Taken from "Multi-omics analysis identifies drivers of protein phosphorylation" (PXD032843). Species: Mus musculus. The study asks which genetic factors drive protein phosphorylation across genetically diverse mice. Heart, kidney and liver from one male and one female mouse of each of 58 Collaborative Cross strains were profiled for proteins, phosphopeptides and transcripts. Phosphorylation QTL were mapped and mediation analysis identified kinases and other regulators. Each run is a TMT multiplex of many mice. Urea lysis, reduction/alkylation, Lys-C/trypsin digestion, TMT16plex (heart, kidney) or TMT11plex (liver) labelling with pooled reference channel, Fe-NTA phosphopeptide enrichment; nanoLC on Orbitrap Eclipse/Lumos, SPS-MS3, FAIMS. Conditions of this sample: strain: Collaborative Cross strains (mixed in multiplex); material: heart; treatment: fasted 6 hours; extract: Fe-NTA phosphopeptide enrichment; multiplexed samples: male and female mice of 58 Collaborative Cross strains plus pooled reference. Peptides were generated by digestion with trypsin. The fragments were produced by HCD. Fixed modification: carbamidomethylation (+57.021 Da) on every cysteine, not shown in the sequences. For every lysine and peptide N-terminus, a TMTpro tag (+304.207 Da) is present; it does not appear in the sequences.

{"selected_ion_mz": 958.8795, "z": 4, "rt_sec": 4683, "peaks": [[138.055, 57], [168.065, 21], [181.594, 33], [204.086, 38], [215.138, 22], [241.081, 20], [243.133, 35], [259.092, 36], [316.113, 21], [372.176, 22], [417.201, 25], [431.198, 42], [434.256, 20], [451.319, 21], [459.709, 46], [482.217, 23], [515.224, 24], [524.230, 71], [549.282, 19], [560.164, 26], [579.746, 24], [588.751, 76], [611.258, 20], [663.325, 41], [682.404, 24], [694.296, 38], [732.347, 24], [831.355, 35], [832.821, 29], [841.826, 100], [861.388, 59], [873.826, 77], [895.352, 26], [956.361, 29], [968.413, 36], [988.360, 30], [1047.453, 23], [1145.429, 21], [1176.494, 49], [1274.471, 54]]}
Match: EDNS[Phospho]EGEEILEEVGGDPEEEDDHHM[Oxidation]EFCR (fairly confident, 90%)
Molecular formula: C146[13C]7H228N39[15N]2O68PS2 | Calculated mass: 3831.4998 Da | Intensity explained: 53% | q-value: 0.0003 | Protein match: Chromodomain-helicase-DNA-binding protein 4 (Chd4, Q6PDQ2) | Protein positions: 418-446 | Taxon: Mus musculus | Precursor neutral mass: 3831.489 Da | Order not fixed by the main ion series: S4-E7, I9-V13, G14-D16, P17-H23, H24-M25, F27-R29
Fragment annotation:
int. EGE 316.113
int. EEI 372.176
b1 434.256
y3 482.217
b2 549.282
y4 611.258
b3 663.325
y5-CH4SO 694.296
b4-H3PO4 732.347
y6-CH4SO 831.355
y13-CH4SO++ 841.826
b5-H3PO4 861.388
y13++ 873.826
y6 895.352
y16-CH4SO++ 956.361
y7-CH4SO 968.413
y16++ 988.360
b7-H3PO4 1047.453
b7 1145.429
b8-H3PO4 1176.494
b8 1274.471